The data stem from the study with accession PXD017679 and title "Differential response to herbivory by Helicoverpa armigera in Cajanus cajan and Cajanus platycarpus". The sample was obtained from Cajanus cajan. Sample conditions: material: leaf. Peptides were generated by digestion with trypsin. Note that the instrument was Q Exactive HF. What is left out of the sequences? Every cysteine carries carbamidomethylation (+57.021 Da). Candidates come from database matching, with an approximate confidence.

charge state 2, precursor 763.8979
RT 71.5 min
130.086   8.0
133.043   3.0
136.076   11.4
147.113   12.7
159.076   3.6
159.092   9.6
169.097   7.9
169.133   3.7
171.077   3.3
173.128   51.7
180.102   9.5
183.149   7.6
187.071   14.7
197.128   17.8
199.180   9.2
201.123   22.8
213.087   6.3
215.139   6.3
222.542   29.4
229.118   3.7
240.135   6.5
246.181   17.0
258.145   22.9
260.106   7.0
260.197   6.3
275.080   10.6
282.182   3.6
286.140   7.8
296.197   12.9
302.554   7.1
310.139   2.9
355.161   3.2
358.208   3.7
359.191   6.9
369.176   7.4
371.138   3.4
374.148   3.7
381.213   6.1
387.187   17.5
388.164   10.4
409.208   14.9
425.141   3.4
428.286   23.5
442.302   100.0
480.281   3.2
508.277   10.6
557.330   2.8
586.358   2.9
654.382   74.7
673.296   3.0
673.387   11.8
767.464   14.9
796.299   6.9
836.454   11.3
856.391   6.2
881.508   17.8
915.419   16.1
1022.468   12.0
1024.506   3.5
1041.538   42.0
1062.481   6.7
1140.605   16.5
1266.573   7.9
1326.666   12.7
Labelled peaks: 442.302 = y4; 654.382 = y6; 173.128 = a2; 1041.538 = y9; 258.145 = b3; 201.123 = b2; 197.128 = int(PV); 881.508 = y8; 387.187 = b4; 246.181 = y2; 1140.605 = y10; 767.464 = y7; 409.208 = int(PDPV); 187.071 = int(GE); 296.197 = int(PVV); 147.113 = y1; 1326.666 = y12; 508.277 = int(PDPVV); 275.080 = int(CN); 388.164 = int(CNL); 130.086 = y1-NH3; 286.140 = int(GEV); 369.176 = b4-H2O; 260.106 = int(VC); 359.191 = a4; 240.135 = b3-H2O; 213.087 = int(PD); 856.391 = b8-NH3; 374.148 = int(VCN); 229.118 = int(EV); 169.133 = int(PV-CO); 159.076 = int(GE-CO); 1024.506 = y9-NH3; 133.043 = immonium C(cam); 310.139 = int(PDP); 557.330 = y5
Possible sequences:
#1 SLGEVCNLPDPVVK (prob. 99%)
Mods: only the fixed ones | Monoisotopic mass: 1525.7810 Da | Precursor error: +0.1 ppm | Bonds covered: 11 of 13 | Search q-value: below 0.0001 | Order taken from the database: S1-L2, P11-V12
Likely interfering peptide: ILWANHGDDISTQYSGTPALK, charge 3, m/z 763.05; its peaks: 260.197 = y2; 428.286 = y4; 586.358 = y6; 673.387 = y7; 836.454 = y8; 1022.468 = b9